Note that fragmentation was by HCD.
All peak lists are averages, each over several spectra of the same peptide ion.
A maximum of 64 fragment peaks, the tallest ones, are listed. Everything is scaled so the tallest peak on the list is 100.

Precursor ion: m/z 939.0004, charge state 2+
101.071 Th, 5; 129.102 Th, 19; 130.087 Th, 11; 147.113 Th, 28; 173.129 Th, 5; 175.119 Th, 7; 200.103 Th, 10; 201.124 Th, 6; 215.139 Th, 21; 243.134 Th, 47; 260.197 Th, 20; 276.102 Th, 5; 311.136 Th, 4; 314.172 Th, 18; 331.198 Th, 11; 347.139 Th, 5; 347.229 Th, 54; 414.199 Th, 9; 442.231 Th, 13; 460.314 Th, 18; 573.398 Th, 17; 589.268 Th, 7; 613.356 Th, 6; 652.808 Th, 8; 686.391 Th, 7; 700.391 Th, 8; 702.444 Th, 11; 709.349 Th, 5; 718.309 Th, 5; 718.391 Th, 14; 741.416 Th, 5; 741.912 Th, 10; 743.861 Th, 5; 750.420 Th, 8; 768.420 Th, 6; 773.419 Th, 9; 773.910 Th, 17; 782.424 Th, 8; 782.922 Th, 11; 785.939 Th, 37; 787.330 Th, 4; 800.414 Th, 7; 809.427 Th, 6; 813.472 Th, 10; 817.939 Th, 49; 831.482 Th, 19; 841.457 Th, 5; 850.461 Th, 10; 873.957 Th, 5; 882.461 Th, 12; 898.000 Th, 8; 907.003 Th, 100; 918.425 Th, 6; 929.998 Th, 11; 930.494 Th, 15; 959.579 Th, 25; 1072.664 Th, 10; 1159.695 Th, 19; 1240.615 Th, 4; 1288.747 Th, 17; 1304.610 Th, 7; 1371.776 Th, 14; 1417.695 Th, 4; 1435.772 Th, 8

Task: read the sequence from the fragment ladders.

The precursor appears at m/z 939.0004 with charge 2+; its neutral mass is 1875.986 Da.

y ladder as read from the C-terminus, with water plus a proton (19.018) as the base:
y1 147.113: +128.095 = K
y2 260.197: +113.084 = L/I
y3 347.229: +87.032 = S
y4 460.314: +113.085 = L/I
y5 573.398: +113.084 = L/I
y6 702.444: +129.046 = E
y7 831.482: +129.038 = E
y8 959.579: +128.097 = K
y9 1072.664: +113.085 = L/I
y10 1159.695: +87.031 = S
y11 1288.747: +129.052 = E
y12 1435.772: +147.025 = M(+15.99)
The whole peptide (MH+) lies 441.22 above the last y ion, matching an open gap

b series read N-terminus first; origin at a proton (1.007):
b2 243.134: +242.127 = a gap that fits E + L/I, or K + N (order open)
b3 314.172: +71.038 = A
b4 442.231: +128.059 = Q
b5 589.268: +147.037 = M(+15.99)
b6 718.309: +129.041 = E
b8 918.425: +200.116 = a gap that fits L/I + S, or T + V (order open)
b 1304.610: +386.185 = an open gap
b 1417.695: +113.085 = L/I

From these steps alone: <242.127>AQM[Oxidation]ESLKEELLSLK. L = Leu or Ile.

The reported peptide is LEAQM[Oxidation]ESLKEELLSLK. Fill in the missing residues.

242.127 = LE (calculated 242.127)
Total: 1875.986 Da calculated, 1875.986 Da from the precursor.

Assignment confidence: firm, 99%
Interpreted peaks: 907.003 parent-CH4SO++ | 347.229 y3 | 817.939 y14++ | 243.134 b2 | 785.939 y14-CH4SO++ | 147.113 y1 | 959.579 y8 | 215.139 a2 | 260.197 y2 | 831.482 y7 | 129.102 y1-H2O | 1159.695 y10 | 314.172 b3 | 460.314 y4 | 773.910 y13-NH3++ | 1288.747 y11 | 573.398 y5 | 930.494 parent-NH3++ | 718.391 y12++ | 1371.776 y12-CH4SO | 442.231 b4 | 882.461 y15++ | 929.998 parent-H2O++ | 702.444 y6 | 782.922 y13++ iso1 | 130.087 y1-NH3 | 850.461 y15-CH4SO++ | 813.472 y7-H2O | 1072.664 y9 | 200.103 internal AQ | 773.419 y13-H2O++ | 1435.772 y12 | 652.808 b11++ | 750.420 y13-CH4SO++ | 782.424 y13++ | 686.391 y12-CH4SO++ | 1304.610 b11 | 589.268 b5 | 201.124 internal SL | 918.425 b8 | 718.309 b6 | 709.349 b12++ | 101.071 imm(Q) | 173.129 internal SL-CO | 347.139 internal AQM[Oxidation] | 276.102 internal QM[Oxidation] | 787.330 b7-H2O | 1240.615 b11-CH4SO | 1417.695 b12